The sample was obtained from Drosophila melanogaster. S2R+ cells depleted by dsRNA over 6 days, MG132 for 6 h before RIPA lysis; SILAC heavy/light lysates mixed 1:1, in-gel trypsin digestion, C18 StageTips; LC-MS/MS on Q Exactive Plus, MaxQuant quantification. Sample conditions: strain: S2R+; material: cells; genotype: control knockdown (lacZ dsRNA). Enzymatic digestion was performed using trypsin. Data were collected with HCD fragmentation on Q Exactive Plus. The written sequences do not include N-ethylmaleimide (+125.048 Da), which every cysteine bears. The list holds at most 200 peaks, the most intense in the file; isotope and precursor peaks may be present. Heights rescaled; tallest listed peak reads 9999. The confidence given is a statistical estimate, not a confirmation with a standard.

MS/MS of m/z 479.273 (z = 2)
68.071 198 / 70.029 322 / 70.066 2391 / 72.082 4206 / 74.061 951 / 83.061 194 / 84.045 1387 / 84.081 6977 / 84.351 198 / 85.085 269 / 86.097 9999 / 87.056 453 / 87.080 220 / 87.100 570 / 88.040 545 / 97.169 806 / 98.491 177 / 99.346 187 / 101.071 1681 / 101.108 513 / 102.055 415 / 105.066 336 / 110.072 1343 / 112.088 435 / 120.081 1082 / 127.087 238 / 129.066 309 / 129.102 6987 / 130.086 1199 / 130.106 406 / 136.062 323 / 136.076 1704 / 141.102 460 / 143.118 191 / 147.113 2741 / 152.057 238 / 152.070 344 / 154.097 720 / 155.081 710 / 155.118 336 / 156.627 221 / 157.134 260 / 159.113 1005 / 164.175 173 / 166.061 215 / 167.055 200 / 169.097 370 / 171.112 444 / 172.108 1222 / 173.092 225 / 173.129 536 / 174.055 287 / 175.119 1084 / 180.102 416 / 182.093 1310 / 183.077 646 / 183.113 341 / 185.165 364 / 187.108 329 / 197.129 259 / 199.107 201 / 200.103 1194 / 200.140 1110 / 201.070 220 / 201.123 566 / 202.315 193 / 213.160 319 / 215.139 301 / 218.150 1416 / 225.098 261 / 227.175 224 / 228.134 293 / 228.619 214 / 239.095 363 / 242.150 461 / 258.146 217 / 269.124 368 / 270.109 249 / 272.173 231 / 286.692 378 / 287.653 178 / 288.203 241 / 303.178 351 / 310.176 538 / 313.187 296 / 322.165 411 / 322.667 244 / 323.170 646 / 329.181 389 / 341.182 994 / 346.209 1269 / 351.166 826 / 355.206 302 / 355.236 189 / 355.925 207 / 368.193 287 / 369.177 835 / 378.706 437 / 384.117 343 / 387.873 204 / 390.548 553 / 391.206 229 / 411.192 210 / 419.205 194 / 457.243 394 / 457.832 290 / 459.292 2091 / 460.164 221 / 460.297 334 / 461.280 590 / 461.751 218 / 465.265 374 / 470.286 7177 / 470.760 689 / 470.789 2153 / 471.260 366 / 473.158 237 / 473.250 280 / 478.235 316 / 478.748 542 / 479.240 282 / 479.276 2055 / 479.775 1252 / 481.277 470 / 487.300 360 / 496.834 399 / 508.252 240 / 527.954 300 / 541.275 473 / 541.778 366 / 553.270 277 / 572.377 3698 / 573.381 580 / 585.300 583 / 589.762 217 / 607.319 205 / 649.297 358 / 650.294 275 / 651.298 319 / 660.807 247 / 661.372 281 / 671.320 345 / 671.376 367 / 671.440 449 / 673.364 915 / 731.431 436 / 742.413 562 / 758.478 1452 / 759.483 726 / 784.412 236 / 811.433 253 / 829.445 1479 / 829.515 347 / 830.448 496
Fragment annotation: y1 +K 147.113 | y2 +Y 310.176 | y3 +F 457.243 | y5 +TL 671.376 | y6 +A 742.413 | y7 +S 829.445 | b7 811.433 | y1-H2O 129.102 | y1-NH3 130.086 | b2-NH3 199.107 | b5-H2O++ 242.150 | a1 101.108 | prec-NH3++ 470.760 | prec++ 479.276 | immonium T 74.061 | immonium K-NH3 84.081 | immonium L/I 86.097 | immonium F 120.081 | immonium Y 136.076 | immonium K-NH3 13C 85.085 | immonium L/I 13C 87.100 | y1-H2O 13C 130.106 | prec-NH3++ 13C 471.260 | prec++ 13C 479.775 | y7 13C 830.448
Rank 1: KSATLFYK
Est. probability: 98%
Modified residues: none
Observed mass: 956.531 Da
Residues whose order the peaks leave open: T4-L5
Probably co-isolated: QASVIIQAK, 2+, precursor 479.29. Ions: b2 200.103 | y2 218.150 | y3 346.209 | y4 459.292 | y5 572.377 | y6 671.440 | y7 758.478 | y8 829.515